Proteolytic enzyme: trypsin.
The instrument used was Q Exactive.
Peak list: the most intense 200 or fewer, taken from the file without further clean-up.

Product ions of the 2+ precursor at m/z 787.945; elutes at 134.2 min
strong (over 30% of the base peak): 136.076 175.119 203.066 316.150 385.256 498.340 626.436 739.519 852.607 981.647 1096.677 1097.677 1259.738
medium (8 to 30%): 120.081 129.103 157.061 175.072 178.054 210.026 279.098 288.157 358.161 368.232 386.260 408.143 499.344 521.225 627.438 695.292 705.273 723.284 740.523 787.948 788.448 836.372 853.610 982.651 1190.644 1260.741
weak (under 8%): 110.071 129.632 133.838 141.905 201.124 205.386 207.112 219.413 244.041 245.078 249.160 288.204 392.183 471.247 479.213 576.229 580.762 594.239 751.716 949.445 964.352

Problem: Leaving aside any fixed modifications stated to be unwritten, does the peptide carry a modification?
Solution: No modifications to list.

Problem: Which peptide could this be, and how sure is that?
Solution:
- SDIYDELLKLPLR (0.99)

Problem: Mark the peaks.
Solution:
136.076: immonium Y
175.072: a2
175.119: y1
203.066: b2
245.078: internal DE
279.098: internal YD
288.157: a3
288.204: y2
316.150: b3
358.161: internal DEL
368.232: y3-NH3
385.256: y3
386.260: y3 iso1
392.183: internal DIY
408.143: internal YDE
471.247: internal DELL
479.213: b4
498.340: y4
499.344: y4 iso1
521.225: internal IYDE
576.229: b5-H2O
594.239: b5
626.436: y5
627.438: y5 iso1
695.292: a6
705.273: b6-H2O
723.284: b6
739.519: y6
740.523: y6 iso1
787.948: precursor++
788.448: precursor++ iso1
836.372: b7
852.607: y7
853.610: y7 iso1
949.445: b8
981.647: y8
982.651: y8 iso1
1096.677: y9
1097.677: y9 iso1
1259.738: y10
1260.741: y10 iso1

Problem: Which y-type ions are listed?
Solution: y1, y2, y3, y4, y5, y6, y7, y8, y9 and y10.

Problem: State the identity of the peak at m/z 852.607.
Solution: At m/z 852.607 the ion is y7, which denotes the last 7 residues (LLKLPLR), charge 1+.

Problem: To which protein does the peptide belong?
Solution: Uncharacterized protein (LtaPh_0805500, A0A640KEM1, Leishmania tarentolae), residues 101 to 113.